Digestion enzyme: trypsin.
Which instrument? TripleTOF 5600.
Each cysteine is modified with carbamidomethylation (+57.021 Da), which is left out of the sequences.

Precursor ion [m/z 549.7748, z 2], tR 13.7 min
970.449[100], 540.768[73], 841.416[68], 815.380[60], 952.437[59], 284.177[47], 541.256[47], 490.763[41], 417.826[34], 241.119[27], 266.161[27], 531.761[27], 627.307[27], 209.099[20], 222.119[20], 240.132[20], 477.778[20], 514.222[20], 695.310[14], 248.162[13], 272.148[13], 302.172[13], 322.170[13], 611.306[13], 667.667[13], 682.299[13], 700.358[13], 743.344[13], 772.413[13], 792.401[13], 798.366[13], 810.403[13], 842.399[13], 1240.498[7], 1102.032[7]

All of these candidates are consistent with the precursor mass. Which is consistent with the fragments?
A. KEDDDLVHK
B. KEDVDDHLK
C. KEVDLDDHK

Candidate C. Match counts for b and y ions: 5 for A, 4 for B and 8 for C.

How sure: 0.99
Marked peaks: b2-H2O = 240.132, b2-NH3 = 241.119, y2-H2O = 266.161, y2 = 284.177, y4 = 514.222, precursor-H2O^2 = 540.768, precursor-NH3^2 = 541.256, y5 = 627.307, b6 = 700.358, b7-NH3 = 798.366, b7 = 815.380, y7 = 841.416, b8 = 952.437, y8 = 970.449